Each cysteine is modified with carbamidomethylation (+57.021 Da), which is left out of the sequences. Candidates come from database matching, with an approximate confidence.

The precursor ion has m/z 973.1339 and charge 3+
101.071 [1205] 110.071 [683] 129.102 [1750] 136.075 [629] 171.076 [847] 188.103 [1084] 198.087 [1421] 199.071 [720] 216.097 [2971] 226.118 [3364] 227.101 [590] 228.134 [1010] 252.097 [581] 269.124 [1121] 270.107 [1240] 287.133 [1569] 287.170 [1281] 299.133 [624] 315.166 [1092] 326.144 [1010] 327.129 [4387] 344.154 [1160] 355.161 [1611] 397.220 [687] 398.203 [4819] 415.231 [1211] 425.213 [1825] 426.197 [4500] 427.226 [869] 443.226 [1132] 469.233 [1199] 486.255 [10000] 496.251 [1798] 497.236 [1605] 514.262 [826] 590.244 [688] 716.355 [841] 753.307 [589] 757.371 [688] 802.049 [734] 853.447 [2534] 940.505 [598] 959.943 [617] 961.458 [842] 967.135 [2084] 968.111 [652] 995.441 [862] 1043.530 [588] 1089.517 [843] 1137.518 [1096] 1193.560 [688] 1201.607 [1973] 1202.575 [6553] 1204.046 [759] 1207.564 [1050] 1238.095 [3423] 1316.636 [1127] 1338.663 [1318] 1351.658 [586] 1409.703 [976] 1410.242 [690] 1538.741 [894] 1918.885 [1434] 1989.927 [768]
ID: QSAGVAPESFEYIEAHGTGTKVGDPQEL
How sure: 0.90
Other contenders: none
Chemical formula: C127H193N33O46
Precursor error: +0.7 ppm
Share of listed intensity explained: 76%
Residues the ladder does not order: Q1-S2, P7-E8, S9-I13, G17-T18, G19-K21, V22-D24, P25-L28
Matched peaks: 101.071: a1 | 110.071: imm(H) | 136.075: imm(Y) | 188.103: a2 | 198.087: b2-H2O | 199.071: b2-NH3 | 216.097: b2 | 226.118: int PQ | 227.101: int PE | 228.134: int AGV | 269.124: b3-H2O | 270.107: b3-NH3 | 287.133: b3 | 287.170: int GTK | 315.166: int SAGV | 326.144: b4-H2O | 327.129: b4-NH3 | 344.154: b4 | 355.161: int PQE | 415.231: a5 | 425.213: b5-H2O | 426.197: b5-NH3 | 443.226: b5 | 469.233: y4-NH3 | 486.255: y4 | 496.251: b6-H2O | 497.236: b6-NH3 | 514.262: b6 | 590.244: int PESFE | 753.307: int PESFEY | 757.371: y7 | 967.135: prec-H2O^3+ | 1043.530: y10 | 1089.517: y20^2+ | 1193.560: y22-H2O^2+ | 1201.607: y12 | 1202.575: y22^2+ | 1207.564: b24-H2O^2+ | 1238.095: y23^2+ | 1338.663: y13 | 1351.658: y26^2+ | 1409.703: y14 | 1538.741: y15

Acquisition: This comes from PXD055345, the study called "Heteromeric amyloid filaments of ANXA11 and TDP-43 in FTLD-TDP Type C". Sample from Homo sapiens. Experimental condition: material: prefrontal cortex, sarkosyl-insoluble filament extract; clinical group: FTLD-TDP type C; extract: sarkosyl-insoluble, chymotrypsin digest; fraction: 2. Digested with chymotrypsin. Instrument and fragmentation method: Q Exactive Plus, HCD.